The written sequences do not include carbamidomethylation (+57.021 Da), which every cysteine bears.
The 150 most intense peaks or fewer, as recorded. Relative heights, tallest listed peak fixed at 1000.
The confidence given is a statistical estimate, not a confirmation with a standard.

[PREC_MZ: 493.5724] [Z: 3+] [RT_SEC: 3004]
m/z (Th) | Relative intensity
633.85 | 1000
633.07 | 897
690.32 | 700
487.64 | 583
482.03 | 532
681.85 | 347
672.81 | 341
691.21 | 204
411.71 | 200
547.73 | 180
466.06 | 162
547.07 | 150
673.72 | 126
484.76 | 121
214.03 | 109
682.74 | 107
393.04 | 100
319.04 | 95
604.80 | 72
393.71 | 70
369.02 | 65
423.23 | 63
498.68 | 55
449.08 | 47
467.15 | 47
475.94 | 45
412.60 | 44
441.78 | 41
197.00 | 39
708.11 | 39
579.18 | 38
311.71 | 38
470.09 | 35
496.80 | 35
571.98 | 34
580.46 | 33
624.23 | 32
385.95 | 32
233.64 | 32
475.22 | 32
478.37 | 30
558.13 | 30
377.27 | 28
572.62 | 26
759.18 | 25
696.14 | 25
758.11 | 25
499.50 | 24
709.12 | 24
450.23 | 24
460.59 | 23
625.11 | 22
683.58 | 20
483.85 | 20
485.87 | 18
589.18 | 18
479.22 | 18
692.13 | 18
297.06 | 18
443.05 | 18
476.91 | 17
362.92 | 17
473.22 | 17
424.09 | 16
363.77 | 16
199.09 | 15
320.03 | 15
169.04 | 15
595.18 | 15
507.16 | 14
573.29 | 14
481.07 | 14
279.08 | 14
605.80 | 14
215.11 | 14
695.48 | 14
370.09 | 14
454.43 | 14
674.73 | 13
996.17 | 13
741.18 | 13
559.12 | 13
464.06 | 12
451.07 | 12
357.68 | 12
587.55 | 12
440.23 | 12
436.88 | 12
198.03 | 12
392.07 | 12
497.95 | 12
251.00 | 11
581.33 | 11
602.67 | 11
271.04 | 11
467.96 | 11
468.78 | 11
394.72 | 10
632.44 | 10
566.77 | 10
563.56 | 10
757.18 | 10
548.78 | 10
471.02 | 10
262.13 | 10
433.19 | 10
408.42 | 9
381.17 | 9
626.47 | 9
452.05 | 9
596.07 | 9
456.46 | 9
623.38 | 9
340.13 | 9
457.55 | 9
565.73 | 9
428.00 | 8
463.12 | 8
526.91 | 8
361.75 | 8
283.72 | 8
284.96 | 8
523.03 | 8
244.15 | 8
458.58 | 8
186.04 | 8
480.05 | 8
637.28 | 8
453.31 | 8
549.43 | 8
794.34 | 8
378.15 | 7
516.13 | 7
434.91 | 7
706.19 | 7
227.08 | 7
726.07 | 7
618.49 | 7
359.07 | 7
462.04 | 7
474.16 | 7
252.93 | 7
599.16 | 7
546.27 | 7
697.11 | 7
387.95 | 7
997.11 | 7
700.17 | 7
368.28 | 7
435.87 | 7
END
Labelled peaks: 319.04 y3 | 466.06 y4 | 579.18 y5 | 708.11 y6 | 423.23 y7²⁺ | 496.80 y8²⁺ | 547.73 y9²⁺ | 604.80 y10²⁺ | 633.07 y11²⁺ | 690.32 y12²⁺ | 214.03 b2 | 449.08 y4-NH3 | 197.00 b2-NH3 | 369.02 b4-NH3 | 470.09 b5-NH3 | 487.64 prec-H2O³⁺ | 370.09 b4-NH3 isotope | 467.15 y4 isotope | 471.02 b5-NH3 isotope
Call: VNGDTFHELFGSR (confidence 0.99)
Formula: C65H95N19O21; Precursor error: +0.3 ppm; Intensity explained: 39%; Cleavages seen: 10 of 12; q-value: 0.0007; Order taken from the database: G11-R13

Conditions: The digesting enzyme was trypsin. Fragmentation mode: CID. Fragments were measured at unit resolution, so match them within 0.5 m/z.